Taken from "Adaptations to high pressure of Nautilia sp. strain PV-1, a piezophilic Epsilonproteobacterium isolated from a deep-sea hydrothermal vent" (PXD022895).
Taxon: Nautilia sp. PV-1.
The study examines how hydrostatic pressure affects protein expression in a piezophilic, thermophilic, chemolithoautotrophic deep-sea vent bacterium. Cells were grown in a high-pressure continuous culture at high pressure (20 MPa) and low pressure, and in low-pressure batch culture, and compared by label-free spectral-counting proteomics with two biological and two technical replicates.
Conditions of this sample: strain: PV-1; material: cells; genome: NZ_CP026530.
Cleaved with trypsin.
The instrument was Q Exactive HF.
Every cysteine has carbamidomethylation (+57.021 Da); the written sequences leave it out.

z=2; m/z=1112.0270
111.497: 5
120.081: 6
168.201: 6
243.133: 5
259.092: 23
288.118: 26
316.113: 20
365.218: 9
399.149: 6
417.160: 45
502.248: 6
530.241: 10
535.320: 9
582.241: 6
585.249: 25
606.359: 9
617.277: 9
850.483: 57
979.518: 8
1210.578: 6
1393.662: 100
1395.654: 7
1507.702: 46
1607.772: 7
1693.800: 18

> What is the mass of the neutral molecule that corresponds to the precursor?
Neutral mass = 2 × (m/z − 1.00728) = 2222.039 Da.

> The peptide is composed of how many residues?
21 residues in total.

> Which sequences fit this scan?
TGEEISVNPSDDEPFAGLAFK - 0.99

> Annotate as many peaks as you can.
F immonium (120.081), int. EI (243.133), int. EE (259.092), b3 (288.118), int. GEE (316.113), y3 (365.218), b4-18 (399.149), b4 (417.160), a5 (502.248), b5 (530.241), y5 (535.320), y6 (606.359), b6 (617.277), y8 (850.483), y9 (979.518), y13 (1393.662), y14 (1507.702), y16 (1693.800)

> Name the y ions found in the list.
y3, y5, y6, y8, y9, y13, y14 and y16.

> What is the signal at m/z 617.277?
m/z 617.277 is labelled b6, which refers to the first 6 residues (TGEEIS), charge 1+.

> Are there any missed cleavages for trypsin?
There are none.